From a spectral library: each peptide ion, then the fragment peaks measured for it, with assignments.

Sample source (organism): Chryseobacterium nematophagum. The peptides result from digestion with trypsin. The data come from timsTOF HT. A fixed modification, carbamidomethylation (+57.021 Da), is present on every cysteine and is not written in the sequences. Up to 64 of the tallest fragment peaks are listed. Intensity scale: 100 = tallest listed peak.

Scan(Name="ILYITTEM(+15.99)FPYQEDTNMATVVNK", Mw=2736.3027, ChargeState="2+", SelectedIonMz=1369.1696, masses=np.array([261.153,360.224,459.293,475.331,503.323,560.340,604.376,631.373,706.426,834.466,876.467,981.495,982.520,1092.531,1117.998,1128.568,1175.040,1339.060,1360.662,1361.142,1364.181,1365.179,1382.654,1609.738,1609.744,2234.990,2256.187,2361.094,2477.163,2511.163,2673.326,2673.339,2718.322,2723.320,2730.344,2734.379,2735.148,2735.237,2735.314,2736.445,2737.188,2740.409]), heights=np.array([2,6,4,1,2,1,2,3,1,3,2,3,1,2,3,8,1,1,4,4,2,5,1,2,3,6,1,2,1,3,4,3,3,2,11,10,1,2,100,7,9,11]), label=["y2","y3","y4","a4","b4","y5","b5","y6","","b7","y8","b8","","y10","y19(2+)","b9","","","parent-NH3(2+)","","","","","","y14","y19","","b20-NH3","b21","y21","","","","","","","","","","","",""])
Reliability: 99%

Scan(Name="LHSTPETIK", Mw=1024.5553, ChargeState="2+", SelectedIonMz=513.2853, masses=np.array([234.124,251.146,251.151,310.141,355.203,403.750,413.225,432.233,472.286,474.059,481.278,487.464,490.273,496.261,498.222,499.279,502.768,503.262,504.281,509.278,517.302,552.107,587.339,593.805,611.306,612.348,618.070,618.091,618.322,622.324,625.337,636.282,650.333,650.350,652.297,665.313,688.391,699.382,705.375,730.358,738.353,748.354,748.368,755.358,766.368,775.420,779.412,779.459,800.427,861.447,876.459,894.470,911.465,912.476,913.494,913.508,925.476,937.510,963.498,979.529,983.545,997.546,1024.543,1026.473]), heights=np.array([4,4,4,5,6,5,8,4,4,4,4,4,5,4,4,10,16,8,7,4,4,4,24,4,4,4,9,6,8,4,4,4,8,5,3,4,10,6,4,5,3,7,6,9,6,40,6,4,23,6,8,11,4,29,7,5,10,8,4,6,5,5,100,4]), label=["","","b2","","","","","","y4-H2O","","","","","","","","","","parent-H2O(2+)","","","","y5","","","","","","","","","","","","","b6","y6","","","","","","b7-H2O","","b7","y7","","","","b8-H2O","","y8-H2O","","y8","","","","","","","","","",""])
Reliability: 99%

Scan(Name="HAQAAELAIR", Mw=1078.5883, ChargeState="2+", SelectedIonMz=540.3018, masses=np.array([209.104,319.151,319.157,337.161,408.202,471.213,472.322,479.235,522.785,601.366,608.278,672.390,672.405,693.367,697.385,721.362,743.441,792.401,853.489,854.470,871.499,881.474,925.511,942.538,952.512,1044.558,1061.586,1079.545,1079.598]), heights=np.array([2,5,1,3,2,1,6,2,2,3,3,2,11,1,1,3,24,5,3,5,66,1,3,50,2,4,10,2,100]), label=["b2","b3-H2O","","b3","b4","","y4","b5","","y5","b6","","y6","a7","","b7","y7","b8","y8-H2O","y8-NH3","y8","","y9-NH3","y9","","","","","parent"])
Reliability: 99%